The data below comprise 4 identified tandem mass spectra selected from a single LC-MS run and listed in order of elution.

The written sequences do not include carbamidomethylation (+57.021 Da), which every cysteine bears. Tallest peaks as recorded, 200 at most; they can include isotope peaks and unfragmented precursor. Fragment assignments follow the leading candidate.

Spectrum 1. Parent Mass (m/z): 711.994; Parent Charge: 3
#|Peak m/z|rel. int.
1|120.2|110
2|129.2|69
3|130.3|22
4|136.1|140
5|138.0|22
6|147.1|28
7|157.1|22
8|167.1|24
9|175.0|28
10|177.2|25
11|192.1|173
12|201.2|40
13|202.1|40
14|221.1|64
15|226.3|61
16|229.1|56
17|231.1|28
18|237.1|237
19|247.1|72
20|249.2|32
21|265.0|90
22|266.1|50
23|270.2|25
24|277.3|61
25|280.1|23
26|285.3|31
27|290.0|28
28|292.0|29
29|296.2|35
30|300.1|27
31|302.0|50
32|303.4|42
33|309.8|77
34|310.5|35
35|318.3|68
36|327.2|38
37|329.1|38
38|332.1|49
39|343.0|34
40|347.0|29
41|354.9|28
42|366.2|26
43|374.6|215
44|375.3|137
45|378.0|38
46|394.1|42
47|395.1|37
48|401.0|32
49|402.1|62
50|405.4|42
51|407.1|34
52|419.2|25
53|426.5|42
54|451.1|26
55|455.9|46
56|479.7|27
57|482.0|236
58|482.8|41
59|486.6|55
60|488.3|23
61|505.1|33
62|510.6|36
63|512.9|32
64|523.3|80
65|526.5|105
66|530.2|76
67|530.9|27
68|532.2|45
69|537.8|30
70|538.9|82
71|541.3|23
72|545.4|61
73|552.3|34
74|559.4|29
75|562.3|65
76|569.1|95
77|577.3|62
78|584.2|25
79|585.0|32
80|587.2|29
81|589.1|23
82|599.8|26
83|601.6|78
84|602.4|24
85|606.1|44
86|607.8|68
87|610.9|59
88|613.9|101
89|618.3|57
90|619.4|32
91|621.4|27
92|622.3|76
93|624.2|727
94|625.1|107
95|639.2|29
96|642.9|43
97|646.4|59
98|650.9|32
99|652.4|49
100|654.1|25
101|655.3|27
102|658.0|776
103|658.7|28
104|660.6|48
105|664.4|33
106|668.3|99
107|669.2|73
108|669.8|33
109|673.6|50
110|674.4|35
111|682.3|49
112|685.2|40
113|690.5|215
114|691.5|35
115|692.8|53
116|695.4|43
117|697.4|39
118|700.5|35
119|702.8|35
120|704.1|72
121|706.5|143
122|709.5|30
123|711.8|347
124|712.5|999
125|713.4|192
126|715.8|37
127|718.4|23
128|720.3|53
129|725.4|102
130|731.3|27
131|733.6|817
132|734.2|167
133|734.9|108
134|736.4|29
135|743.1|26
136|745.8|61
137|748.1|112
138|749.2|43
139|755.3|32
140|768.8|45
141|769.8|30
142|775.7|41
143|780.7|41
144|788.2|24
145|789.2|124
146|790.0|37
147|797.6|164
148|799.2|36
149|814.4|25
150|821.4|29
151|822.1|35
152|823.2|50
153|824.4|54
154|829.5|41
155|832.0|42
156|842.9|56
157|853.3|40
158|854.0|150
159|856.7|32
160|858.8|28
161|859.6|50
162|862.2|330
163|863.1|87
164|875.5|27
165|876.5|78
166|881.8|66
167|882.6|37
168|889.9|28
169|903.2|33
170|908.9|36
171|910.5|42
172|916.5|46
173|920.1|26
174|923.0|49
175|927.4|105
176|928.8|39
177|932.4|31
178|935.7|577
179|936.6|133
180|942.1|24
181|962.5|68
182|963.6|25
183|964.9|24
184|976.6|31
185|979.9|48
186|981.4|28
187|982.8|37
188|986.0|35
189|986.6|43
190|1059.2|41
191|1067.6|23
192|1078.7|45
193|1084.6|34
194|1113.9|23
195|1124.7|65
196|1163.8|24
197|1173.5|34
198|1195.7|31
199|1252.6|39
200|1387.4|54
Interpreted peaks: 962.5 = y7+, 482.0 = y7++, 733.6 = y11++, 797.6 = y12++, 862.2 = y13++, 935.7 = y14++, 624.2 = y14+++, 658.0 = y15+++, 265.0 = b2+, 541.3 = b4+, 247.1 = b2-H2O+, 523.3 = b4-H2O+, 876.5 = b7-H2O+, 237.1 = a2+, 120.2 = imm F, 136.1 = imm Y, 963.6 = y7+ isotope
Ranking:
- YTFEQPKYDVDECRQR: very strong

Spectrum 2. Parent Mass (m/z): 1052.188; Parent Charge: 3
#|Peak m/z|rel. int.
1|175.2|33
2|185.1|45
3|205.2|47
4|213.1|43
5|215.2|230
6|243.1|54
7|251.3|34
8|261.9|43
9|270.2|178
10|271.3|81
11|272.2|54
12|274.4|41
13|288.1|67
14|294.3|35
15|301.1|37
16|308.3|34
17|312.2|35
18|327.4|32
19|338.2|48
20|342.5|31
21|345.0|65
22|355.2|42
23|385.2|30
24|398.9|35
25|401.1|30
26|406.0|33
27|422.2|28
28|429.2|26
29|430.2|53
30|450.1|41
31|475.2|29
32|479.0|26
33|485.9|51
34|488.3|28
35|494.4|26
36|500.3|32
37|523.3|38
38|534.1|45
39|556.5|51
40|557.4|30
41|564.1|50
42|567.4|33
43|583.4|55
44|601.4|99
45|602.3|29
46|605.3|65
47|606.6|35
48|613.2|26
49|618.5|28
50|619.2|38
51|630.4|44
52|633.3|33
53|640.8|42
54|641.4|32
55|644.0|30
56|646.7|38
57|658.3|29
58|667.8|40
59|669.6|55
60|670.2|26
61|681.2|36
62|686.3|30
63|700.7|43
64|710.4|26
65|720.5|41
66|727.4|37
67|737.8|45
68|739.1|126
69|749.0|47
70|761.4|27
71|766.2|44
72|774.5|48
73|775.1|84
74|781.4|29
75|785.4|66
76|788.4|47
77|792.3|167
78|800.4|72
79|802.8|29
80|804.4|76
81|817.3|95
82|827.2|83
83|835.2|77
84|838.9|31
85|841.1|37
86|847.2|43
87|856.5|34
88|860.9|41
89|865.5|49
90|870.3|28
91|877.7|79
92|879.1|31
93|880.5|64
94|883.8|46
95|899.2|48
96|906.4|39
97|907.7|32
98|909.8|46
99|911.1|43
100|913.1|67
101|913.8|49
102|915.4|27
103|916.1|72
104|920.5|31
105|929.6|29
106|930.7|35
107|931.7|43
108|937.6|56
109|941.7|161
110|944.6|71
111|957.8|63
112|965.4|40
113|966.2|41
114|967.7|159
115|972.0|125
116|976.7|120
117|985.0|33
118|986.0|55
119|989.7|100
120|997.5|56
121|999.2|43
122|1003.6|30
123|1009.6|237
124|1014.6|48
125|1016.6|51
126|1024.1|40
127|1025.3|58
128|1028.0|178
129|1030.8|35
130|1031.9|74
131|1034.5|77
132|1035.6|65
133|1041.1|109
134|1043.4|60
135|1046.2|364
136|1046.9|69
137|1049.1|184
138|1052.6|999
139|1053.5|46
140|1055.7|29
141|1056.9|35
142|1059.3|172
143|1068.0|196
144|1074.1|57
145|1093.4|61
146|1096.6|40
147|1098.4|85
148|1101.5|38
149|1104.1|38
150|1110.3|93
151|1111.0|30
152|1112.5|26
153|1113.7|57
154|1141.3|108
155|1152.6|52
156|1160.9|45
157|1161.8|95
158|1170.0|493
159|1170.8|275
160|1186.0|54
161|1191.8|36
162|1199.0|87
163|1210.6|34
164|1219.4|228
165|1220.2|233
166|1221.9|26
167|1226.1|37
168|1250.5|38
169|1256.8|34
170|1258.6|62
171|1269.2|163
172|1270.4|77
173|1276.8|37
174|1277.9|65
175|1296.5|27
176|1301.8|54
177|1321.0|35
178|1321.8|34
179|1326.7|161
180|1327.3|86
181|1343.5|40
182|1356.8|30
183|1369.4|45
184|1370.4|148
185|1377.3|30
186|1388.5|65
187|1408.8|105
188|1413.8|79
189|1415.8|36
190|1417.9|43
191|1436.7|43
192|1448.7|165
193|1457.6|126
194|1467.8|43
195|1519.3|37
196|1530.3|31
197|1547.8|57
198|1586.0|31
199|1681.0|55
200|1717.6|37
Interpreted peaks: 175.2 = y1+, 601.4 = y5+, 1547.8 = y13+, 911.1 = y16++, 967.7 = y17++, 1068.0 = y19++, 1141.3 = y20++, 1219.4 = y22++, 1009.6 = y28+++, 243.1 = b2+, 619.2 = b6+, 804.4 = b16++, 312.2 = b3-H2O+, 856.5 = b9-H2O+, 215.2 = a2+, 817.3 = y7+ or b8+, 1170.0 = y21++ or b22++, 1046.2 = precursor-H2O+++, 602.3 = y5+ isotope
Ranking:
- EISSSDVVGFAEITGDRNPIHLSEHFAAR: strong

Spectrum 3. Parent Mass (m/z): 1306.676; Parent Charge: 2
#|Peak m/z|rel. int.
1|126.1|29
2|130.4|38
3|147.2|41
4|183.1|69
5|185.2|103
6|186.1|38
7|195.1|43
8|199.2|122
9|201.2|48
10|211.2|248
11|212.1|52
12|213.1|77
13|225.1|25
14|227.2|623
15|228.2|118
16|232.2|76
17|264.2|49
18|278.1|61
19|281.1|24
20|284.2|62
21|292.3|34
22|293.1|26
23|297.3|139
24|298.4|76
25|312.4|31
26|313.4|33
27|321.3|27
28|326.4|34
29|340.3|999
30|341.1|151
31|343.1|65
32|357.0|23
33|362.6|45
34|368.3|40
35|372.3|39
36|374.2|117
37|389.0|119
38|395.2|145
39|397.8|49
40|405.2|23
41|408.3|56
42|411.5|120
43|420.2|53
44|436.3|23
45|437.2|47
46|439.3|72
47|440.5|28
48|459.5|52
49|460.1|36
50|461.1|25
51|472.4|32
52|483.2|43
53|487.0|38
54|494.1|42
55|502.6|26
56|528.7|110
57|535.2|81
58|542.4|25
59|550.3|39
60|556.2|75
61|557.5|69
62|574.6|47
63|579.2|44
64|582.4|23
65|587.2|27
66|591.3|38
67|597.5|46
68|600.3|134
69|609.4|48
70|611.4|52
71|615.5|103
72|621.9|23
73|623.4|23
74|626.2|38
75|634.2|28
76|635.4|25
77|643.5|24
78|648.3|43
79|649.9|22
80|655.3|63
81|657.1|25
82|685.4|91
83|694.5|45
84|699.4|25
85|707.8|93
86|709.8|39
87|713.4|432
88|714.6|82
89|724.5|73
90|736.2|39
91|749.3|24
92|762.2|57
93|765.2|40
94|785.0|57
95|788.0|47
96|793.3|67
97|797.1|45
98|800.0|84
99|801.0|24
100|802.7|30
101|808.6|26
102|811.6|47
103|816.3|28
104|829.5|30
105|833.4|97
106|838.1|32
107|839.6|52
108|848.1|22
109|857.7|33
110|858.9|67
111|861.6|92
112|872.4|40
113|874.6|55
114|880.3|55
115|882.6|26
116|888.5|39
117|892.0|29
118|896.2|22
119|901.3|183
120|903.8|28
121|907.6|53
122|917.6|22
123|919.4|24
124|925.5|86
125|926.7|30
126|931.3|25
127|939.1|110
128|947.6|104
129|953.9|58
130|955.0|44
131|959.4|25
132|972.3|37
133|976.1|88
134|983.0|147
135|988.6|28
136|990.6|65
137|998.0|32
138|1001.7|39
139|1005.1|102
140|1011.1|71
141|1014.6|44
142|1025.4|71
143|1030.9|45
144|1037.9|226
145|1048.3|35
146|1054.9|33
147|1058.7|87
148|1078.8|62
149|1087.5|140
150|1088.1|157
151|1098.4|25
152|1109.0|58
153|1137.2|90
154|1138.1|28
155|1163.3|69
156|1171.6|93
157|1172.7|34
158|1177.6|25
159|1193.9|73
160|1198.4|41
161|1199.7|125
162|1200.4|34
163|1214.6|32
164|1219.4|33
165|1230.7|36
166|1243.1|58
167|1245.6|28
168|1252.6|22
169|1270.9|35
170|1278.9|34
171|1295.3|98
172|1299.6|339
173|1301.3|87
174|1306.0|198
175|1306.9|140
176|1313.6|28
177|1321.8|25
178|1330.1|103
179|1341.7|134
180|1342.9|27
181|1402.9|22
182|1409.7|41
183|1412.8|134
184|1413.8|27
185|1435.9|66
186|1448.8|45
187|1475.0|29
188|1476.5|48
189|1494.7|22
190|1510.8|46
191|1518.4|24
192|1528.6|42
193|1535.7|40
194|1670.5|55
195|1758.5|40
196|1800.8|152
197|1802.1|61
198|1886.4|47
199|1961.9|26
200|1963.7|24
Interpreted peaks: 147.2 = y1+, 839.6 = y7+, 1199.7 = y11+, 1341.7 = y13+, 1412.8 = y14+, 1800.8 = y17+, 901.3 = y17++, 1087.5 = y20++, 1137.2 = y21++, 227.2 = b2+, 340.3 = b3+, 439.3 = b4+, 1037.9 = b9+, 199.2 = a2+, 312.4 = a3+, 411.5 = a4+
Ranking:
- ILLVPLYPQYAAATSATACDQAFK: strong

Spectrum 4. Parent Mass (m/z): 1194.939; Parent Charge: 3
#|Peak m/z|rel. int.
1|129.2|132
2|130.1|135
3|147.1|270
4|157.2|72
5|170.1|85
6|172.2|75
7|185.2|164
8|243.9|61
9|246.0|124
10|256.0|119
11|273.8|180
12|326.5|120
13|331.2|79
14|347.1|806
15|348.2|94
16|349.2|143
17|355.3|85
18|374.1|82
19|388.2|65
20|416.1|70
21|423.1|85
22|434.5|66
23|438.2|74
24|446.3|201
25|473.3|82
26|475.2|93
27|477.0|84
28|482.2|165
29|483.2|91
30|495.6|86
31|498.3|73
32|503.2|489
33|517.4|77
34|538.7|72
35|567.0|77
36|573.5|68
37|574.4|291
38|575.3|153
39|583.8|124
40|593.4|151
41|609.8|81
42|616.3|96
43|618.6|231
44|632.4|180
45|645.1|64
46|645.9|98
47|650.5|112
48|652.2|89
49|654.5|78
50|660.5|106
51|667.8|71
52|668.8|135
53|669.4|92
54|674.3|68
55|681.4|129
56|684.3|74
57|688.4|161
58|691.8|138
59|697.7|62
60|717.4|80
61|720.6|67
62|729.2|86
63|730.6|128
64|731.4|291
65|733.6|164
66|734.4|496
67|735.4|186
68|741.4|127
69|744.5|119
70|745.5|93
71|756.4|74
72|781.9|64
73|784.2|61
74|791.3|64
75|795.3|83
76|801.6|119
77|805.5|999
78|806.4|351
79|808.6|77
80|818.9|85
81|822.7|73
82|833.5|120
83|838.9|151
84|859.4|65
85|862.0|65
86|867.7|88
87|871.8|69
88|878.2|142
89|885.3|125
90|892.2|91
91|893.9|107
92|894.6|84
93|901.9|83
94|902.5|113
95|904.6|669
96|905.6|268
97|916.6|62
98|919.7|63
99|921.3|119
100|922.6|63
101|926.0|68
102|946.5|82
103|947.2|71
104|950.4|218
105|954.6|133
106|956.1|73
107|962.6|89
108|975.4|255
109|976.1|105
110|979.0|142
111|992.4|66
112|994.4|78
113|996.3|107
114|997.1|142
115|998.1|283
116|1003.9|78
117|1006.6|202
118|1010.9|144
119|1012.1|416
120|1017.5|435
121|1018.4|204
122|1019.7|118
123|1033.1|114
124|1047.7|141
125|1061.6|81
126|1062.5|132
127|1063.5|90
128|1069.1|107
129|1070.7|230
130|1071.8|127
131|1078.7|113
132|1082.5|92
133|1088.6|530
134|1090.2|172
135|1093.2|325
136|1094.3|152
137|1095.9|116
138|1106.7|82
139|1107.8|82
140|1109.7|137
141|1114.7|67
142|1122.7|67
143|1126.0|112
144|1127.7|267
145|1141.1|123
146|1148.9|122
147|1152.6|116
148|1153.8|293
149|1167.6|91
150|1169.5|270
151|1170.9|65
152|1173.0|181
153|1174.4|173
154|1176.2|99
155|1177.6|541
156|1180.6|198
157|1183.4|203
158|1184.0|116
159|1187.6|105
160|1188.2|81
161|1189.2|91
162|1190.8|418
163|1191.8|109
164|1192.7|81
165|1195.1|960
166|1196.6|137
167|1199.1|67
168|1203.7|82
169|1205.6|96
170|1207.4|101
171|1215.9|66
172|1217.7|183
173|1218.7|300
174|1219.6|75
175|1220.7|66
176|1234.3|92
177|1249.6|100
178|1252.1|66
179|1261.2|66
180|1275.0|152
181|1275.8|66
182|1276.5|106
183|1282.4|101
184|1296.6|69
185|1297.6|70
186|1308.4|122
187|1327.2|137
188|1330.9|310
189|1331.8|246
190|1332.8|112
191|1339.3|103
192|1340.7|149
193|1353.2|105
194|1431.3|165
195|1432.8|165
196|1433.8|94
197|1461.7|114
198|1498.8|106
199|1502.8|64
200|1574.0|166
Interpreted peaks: 147.1 = y1+, 347.1 = y3+, 446.3 = y4+, 503.2 = y5+, 574.4 = y6+, 734.4 = y7+, 805.5 = y8+, 904.6 = y9+, 1017.5 = y10+, 1088.6 = y11+, 1217.7 = y12+, 1330.9 = y13+, 1190.8 = y23++, 1234.3 = y24++, 185.2 = b2+, 355.3 = b4+, 1203.7 = b14+, 867.7 = b19++, 157.2 = a2+, 1070.7 = b23++ or y11-H2O+, 1189.2 = precursor-H2O+++, 735.4 = y7+ isotope, 806.4 = y8+ isotope, 905.6 = y9+ isotope, 1018.4 = y10+ isotope
Ranking:
- ALAVAGLHPATGGSGAELCSGDM[Oxidation]LLEALVACAGVTVK: very strong

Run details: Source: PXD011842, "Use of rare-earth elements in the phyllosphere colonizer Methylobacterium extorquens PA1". Sample from Methylorubrum extorquens PA1. Sample conditions: strain: PA1; material: bacterial cells. The protease used was trypsin. Recorded with HCD fragmentation (instrument: Orbitrap Fusion). Low-resolution MS/MS; allow 0.5 m/z on fragment masses.